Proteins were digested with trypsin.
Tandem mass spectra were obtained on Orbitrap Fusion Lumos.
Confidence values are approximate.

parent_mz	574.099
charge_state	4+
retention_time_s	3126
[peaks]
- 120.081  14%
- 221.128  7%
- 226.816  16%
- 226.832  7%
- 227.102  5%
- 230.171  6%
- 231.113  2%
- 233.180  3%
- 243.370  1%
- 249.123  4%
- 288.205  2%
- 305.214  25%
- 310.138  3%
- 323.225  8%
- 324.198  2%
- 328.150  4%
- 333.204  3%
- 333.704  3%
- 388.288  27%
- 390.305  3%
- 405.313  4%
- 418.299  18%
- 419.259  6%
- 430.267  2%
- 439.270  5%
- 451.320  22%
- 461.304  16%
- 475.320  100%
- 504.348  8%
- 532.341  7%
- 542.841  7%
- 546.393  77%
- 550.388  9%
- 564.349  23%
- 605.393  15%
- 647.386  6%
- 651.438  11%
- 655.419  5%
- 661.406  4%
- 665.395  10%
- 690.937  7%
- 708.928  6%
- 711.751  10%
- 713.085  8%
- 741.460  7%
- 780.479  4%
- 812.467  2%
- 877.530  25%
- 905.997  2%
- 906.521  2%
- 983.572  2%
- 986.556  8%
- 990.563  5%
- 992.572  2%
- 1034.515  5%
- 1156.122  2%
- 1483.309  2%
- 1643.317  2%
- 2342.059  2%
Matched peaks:
451.320,y(1) +K[TMTpro]
550.388,y(2) +V
651.438,y(3) +T
780.479,y(4) +E
877.530,y(5) +P
439.270,y(5)^2
655.419,y(6)^2 +K[TMTpro]
690.937,y(7)^2 +A
741.460,y(8)^2 +T
564.349,b(2) +MK[TMTpro]
665.395,b(3) +T
333.204,b(3)^2
812.467,b(4) +F
708.928,b(7)^2 +TAK[TMTpro]
430.267,y(5)-H2O^2
647.386,b(3)-H2O
324.198,b(3)-H2O^2
310.138,int(PET-H2O)
328.150,int(PET)
605.393,int(TAK[TMTpro])
120.081,F immonium
305.214,cleaved tag
Best hit: MK[TMTpro]TFTAK[TMTpro]PETVK[TMTpro]
Match confidence: almost certain
Elemental formula: C86[13C]21H180N18[15N]6O27S | Monoisotopic mass: 2292.3697 Da | Explained intensity: 35% | Bond coverage: 10 of 11 | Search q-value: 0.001 | Neutral mass: 2292.367 Da